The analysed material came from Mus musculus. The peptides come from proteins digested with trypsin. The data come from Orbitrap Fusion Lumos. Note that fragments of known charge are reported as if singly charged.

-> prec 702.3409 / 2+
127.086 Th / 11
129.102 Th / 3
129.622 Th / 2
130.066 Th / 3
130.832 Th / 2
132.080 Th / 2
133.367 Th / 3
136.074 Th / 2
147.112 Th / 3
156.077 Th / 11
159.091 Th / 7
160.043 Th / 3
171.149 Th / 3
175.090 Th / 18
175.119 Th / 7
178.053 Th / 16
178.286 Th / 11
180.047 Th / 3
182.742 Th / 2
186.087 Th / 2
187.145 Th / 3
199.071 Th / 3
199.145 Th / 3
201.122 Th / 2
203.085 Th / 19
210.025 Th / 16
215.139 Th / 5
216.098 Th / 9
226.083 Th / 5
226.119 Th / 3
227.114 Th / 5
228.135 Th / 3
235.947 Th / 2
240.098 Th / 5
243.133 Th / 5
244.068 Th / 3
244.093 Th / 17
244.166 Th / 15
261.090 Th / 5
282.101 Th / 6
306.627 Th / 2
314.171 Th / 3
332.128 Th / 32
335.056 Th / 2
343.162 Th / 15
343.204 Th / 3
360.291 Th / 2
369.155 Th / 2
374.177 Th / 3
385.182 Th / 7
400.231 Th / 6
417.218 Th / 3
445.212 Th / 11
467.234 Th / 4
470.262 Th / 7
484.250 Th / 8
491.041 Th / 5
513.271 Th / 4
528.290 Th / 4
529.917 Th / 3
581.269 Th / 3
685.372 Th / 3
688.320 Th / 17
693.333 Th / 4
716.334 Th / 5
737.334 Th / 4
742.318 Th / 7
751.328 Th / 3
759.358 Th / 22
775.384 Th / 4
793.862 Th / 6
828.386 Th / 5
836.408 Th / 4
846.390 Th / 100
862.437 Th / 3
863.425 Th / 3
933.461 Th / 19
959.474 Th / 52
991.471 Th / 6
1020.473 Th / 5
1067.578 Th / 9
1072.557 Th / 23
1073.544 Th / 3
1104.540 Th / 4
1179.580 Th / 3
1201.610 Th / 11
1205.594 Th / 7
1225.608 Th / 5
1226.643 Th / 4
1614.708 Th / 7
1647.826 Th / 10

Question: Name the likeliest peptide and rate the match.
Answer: {"AMELLSAC[+57.0215]QGPAR": 0.99}

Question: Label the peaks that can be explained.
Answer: y1 at 175.119, y4 at 400.231, y5 at 528.290, y6 at 688.320, y7 at 759.358, y8 at 846.390, y9 at 959.474, y10 at 1072.557, y11 at 1201.610, b2 at 203.085, b3 at 332.128, b4 at 445.212, y8-H2O at 828.386, a2 at 175.090, a4 at 417.218, precursor-H2O 2+ at 693.333, QG internal at 186.087, LS internal at 201.122, EL-CO internal at 215.139, GPA internal at 226.119, EL internal at 243.133, ME internal at 261.090, MEL internal at 374.177

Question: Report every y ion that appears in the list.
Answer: y1, y4, y5, y6, y7, y8, y9, y10 and y11.

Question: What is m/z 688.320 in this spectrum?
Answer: m/z 688.320 is labelled y6, which refers to the last 6 residues (CQGPAR), charge 1+.